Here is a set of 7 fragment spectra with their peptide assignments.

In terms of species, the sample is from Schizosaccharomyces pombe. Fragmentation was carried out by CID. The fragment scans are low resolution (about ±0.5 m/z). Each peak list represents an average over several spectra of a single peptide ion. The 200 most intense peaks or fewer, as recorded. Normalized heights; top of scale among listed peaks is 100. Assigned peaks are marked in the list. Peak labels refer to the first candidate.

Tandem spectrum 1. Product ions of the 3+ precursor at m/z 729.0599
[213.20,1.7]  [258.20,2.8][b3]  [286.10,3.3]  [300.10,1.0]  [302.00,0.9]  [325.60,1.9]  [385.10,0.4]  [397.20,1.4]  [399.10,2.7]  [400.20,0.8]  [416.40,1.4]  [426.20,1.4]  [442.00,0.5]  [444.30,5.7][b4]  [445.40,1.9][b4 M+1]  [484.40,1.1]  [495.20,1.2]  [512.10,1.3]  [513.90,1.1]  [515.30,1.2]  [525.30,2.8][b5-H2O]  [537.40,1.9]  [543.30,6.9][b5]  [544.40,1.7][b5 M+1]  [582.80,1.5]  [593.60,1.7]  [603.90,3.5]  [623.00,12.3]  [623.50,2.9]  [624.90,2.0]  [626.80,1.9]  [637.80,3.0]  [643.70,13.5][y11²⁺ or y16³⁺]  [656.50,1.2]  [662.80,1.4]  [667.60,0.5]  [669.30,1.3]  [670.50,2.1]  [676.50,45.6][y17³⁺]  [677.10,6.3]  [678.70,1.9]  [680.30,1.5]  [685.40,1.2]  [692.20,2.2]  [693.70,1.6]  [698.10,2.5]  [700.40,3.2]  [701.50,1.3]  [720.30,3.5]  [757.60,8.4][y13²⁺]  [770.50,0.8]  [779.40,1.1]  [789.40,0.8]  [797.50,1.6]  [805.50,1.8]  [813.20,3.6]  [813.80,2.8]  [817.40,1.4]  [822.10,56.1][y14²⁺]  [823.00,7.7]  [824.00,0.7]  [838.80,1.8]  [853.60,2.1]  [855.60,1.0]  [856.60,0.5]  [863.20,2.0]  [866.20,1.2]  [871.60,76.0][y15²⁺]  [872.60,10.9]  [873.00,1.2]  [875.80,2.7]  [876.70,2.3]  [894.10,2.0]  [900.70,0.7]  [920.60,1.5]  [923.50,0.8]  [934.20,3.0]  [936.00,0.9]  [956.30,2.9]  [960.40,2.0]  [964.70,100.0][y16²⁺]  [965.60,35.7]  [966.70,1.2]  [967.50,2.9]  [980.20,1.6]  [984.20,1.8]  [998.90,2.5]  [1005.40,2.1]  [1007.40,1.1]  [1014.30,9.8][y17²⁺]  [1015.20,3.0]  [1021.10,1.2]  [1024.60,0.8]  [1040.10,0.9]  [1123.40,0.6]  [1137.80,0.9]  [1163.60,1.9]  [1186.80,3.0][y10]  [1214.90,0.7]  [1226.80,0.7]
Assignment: SAVWVENNVLLYATLDHLK (prob. 0.99)

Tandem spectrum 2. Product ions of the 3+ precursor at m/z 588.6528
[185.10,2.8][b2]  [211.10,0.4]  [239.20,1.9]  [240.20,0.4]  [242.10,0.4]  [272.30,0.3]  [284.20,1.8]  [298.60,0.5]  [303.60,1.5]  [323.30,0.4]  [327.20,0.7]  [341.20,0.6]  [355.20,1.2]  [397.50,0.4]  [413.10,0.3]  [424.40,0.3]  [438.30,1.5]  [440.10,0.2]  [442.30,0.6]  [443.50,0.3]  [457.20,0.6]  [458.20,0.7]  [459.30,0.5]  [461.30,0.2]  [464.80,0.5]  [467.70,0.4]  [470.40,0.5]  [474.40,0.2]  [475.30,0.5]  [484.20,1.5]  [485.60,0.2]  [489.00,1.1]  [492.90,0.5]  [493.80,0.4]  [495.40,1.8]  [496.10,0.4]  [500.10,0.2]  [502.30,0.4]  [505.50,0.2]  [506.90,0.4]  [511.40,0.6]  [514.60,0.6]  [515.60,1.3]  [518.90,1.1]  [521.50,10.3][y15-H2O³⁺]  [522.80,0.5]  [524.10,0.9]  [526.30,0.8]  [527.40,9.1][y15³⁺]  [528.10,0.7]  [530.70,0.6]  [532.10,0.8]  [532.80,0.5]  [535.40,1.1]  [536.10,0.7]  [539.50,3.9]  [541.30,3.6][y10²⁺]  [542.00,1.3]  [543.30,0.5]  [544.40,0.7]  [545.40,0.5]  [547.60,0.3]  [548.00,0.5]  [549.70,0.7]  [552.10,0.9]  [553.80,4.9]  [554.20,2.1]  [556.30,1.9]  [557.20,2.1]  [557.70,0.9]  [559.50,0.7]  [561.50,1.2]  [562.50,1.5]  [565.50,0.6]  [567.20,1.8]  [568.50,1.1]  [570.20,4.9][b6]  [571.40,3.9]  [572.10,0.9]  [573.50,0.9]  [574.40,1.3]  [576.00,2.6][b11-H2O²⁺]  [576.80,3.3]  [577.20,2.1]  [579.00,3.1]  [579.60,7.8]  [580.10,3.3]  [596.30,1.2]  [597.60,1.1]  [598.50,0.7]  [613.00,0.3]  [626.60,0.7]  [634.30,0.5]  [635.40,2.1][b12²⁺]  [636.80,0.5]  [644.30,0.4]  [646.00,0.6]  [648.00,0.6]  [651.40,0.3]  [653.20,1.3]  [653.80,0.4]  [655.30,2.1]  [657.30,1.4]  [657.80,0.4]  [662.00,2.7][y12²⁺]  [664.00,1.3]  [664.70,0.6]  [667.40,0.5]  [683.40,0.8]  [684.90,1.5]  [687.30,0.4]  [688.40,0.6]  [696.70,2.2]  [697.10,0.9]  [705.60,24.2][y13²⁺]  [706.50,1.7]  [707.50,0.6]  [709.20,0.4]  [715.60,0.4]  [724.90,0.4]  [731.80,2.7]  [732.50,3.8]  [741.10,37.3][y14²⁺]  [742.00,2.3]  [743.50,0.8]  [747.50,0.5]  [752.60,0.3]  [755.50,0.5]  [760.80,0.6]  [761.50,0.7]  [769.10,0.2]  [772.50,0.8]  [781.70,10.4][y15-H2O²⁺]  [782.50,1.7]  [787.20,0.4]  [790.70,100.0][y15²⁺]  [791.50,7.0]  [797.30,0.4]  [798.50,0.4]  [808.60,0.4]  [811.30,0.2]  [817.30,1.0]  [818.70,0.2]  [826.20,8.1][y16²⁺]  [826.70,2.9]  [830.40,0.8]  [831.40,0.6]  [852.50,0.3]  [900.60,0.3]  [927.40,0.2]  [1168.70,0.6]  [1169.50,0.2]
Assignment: LAVASQINHSFTGPPPK (prob. 0.99)

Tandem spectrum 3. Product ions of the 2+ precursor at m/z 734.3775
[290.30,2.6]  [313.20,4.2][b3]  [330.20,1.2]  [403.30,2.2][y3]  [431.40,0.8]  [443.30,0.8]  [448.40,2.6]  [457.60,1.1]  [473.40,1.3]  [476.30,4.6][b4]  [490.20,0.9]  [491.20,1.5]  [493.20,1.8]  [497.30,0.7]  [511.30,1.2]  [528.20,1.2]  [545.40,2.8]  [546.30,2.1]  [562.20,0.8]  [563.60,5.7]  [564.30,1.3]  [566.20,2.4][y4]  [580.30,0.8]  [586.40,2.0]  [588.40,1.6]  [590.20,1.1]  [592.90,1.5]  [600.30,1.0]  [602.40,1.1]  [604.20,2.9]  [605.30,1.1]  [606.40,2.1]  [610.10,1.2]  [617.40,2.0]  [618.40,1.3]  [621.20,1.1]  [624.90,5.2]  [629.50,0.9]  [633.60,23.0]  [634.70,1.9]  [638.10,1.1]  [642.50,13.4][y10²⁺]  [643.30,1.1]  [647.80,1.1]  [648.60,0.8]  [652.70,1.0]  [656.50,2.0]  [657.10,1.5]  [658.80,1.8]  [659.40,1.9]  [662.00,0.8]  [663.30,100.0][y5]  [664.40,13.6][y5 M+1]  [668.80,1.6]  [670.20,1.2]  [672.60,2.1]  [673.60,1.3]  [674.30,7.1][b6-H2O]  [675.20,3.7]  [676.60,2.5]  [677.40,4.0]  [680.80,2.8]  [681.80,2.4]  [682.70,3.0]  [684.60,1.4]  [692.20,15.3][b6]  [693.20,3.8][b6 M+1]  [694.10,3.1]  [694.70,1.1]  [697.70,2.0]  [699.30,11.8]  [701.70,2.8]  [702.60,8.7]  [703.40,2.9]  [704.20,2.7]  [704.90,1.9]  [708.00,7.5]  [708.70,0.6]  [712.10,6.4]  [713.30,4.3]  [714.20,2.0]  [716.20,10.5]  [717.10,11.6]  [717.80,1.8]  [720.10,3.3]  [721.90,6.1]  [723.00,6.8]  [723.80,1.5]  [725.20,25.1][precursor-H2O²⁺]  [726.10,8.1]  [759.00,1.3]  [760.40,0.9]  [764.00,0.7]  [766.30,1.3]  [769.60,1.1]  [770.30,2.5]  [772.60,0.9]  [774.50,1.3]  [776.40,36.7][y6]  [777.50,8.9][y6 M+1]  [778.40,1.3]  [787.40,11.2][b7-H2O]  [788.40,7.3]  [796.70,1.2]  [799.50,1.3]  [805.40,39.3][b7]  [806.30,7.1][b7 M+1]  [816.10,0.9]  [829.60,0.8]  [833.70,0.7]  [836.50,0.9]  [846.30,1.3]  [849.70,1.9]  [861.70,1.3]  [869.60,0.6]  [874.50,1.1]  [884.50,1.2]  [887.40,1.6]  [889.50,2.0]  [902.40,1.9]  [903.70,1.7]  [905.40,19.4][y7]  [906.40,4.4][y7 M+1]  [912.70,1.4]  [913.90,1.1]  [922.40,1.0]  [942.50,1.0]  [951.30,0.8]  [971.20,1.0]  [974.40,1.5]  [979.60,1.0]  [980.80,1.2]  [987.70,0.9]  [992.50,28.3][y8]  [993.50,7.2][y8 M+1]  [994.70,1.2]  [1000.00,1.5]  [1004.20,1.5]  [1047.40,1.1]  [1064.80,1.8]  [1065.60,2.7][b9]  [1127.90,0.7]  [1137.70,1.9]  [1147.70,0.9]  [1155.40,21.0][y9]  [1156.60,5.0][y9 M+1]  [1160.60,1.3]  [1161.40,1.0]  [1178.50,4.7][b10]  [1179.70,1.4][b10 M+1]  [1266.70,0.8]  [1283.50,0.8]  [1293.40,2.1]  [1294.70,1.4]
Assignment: LAQYSELPYLDR (prob. 0.99)

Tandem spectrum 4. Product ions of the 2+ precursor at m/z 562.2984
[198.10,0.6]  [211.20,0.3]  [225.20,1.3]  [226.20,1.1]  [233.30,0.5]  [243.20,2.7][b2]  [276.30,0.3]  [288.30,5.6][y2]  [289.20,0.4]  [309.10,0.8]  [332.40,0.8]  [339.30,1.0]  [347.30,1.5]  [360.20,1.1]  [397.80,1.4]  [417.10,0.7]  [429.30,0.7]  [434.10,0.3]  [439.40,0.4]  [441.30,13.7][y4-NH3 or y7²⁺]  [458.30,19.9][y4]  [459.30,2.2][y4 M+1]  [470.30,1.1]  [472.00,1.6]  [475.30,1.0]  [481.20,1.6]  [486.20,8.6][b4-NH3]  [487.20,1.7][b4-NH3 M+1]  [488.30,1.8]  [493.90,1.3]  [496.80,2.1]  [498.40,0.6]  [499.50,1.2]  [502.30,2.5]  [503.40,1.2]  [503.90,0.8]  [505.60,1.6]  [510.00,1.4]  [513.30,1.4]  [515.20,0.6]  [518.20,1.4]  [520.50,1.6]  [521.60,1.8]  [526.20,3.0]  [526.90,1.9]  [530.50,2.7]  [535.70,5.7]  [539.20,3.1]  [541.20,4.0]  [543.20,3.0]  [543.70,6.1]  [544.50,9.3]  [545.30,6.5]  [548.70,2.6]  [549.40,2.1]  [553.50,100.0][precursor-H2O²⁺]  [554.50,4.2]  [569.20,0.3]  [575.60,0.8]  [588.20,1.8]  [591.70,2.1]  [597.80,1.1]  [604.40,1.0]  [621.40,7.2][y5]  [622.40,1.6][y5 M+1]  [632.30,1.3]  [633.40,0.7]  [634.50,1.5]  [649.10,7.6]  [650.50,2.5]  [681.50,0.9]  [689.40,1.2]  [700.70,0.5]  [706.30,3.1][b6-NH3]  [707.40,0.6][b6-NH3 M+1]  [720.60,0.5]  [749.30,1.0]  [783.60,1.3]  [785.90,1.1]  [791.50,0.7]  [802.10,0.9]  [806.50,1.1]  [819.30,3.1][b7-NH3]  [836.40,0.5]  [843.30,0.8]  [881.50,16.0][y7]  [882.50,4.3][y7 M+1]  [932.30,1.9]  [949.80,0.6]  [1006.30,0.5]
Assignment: QNPYYGILR (prob. 0.98)

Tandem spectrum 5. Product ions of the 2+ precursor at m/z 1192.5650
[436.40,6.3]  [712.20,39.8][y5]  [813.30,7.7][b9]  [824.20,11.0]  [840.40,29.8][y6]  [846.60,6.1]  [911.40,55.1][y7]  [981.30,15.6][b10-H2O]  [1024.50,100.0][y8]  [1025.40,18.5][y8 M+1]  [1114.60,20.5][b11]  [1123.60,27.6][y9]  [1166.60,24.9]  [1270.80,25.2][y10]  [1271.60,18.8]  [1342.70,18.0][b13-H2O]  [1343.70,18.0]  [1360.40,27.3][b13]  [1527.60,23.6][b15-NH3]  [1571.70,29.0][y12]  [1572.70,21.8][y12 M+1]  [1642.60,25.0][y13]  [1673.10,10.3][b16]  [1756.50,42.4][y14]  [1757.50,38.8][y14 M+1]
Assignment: SLGDAALNAWDFVLAQEC[Carbamidomethyl]FEK (prob. 0.90)

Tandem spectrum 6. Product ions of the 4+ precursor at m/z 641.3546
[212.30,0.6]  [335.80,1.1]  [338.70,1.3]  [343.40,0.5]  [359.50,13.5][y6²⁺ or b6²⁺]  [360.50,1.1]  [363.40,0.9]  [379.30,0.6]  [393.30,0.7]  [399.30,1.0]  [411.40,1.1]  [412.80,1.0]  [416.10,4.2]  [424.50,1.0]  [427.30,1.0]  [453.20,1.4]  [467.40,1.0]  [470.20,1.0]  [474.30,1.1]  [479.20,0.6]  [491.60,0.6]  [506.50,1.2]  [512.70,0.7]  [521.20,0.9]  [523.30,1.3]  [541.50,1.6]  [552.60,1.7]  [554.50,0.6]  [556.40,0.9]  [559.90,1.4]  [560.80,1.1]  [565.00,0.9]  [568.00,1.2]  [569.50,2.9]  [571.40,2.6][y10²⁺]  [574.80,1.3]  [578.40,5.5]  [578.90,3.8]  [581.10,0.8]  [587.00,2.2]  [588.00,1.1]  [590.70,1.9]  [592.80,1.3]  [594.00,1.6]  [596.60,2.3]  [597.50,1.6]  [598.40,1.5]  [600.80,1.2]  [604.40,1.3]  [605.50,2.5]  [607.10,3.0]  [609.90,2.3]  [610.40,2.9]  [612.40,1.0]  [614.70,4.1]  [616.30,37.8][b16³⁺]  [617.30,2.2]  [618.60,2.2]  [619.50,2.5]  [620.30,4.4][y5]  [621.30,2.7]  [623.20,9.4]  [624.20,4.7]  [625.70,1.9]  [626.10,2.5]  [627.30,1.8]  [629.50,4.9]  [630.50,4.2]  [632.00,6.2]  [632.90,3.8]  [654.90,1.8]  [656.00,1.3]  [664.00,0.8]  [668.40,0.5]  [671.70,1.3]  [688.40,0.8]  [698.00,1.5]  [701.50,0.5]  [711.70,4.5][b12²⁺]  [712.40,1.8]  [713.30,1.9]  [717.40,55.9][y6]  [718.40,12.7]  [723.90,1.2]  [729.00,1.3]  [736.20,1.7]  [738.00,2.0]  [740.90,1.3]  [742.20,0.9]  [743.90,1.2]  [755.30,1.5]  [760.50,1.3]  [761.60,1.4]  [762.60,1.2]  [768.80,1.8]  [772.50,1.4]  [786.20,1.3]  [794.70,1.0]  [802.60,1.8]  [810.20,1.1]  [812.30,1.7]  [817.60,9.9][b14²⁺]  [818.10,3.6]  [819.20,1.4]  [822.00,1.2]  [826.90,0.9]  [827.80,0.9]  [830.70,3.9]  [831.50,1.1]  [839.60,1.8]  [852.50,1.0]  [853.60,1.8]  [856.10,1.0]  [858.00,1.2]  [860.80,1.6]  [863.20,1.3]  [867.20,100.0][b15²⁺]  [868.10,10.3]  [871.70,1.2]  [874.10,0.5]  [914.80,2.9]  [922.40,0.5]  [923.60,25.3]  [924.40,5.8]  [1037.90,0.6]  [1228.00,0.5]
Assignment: LKFEEAINHLLLPDVLPNFPDK (prob. 0.99)

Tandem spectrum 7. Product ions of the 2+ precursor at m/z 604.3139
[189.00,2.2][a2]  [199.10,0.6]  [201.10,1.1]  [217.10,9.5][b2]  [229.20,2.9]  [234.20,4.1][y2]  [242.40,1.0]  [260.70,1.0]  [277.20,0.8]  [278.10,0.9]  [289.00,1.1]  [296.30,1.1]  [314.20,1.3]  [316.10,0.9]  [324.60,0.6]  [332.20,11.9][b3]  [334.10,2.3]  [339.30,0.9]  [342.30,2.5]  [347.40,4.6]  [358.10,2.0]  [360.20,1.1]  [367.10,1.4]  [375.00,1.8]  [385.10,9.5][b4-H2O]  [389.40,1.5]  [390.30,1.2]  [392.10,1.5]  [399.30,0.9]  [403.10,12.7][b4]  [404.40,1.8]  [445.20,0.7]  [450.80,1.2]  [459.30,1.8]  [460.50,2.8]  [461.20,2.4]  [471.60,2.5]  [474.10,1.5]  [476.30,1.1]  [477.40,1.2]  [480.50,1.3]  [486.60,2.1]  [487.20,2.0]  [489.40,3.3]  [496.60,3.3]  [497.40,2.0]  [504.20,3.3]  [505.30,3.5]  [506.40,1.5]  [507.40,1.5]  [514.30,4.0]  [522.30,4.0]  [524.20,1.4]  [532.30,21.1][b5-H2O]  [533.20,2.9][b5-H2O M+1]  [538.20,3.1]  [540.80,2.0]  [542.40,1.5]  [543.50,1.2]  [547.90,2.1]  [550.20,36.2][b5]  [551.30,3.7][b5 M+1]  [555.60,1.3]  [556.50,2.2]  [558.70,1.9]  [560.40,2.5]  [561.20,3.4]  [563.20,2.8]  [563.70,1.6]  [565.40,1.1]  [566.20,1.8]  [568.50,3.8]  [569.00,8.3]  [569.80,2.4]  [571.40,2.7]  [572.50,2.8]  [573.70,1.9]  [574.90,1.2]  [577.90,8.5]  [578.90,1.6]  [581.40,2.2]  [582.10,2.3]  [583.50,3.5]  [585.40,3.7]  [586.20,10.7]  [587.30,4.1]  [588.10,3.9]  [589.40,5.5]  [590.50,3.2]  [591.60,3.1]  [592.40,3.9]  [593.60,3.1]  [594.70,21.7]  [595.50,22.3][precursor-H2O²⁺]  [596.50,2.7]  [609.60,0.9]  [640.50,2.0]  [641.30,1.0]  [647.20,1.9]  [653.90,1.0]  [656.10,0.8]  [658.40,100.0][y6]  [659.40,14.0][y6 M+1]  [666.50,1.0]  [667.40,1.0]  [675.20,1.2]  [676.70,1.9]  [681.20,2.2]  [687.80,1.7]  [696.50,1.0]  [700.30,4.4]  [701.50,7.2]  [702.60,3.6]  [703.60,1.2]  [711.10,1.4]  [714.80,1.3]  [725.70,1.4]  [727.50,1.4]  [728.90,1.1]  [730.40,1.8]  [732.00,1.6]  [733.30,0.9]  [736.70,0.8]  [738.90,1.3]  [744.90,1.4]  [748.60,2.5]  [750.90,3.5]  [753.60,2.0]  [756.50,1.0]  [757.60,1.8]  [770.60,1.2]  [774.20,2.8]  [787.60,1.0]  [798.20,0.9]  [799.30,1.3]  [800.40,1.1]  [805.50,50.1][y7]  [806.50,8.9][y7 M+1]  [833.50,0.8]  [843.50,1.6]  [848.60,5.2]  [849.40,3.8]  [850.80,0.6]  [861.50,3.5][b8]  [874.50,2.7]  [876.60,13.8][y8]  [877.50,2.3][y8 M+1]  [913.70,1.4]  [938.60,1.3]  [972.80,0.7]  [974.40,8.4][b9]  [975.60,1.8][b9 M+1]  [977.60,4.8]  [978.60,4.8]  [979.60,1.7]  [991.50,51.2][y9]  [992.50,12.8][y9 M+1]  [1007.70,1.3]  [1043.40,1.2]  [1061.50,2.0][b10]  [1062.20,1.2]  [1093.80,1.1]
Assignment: SEDAFPTLLSK (prob. 0.99)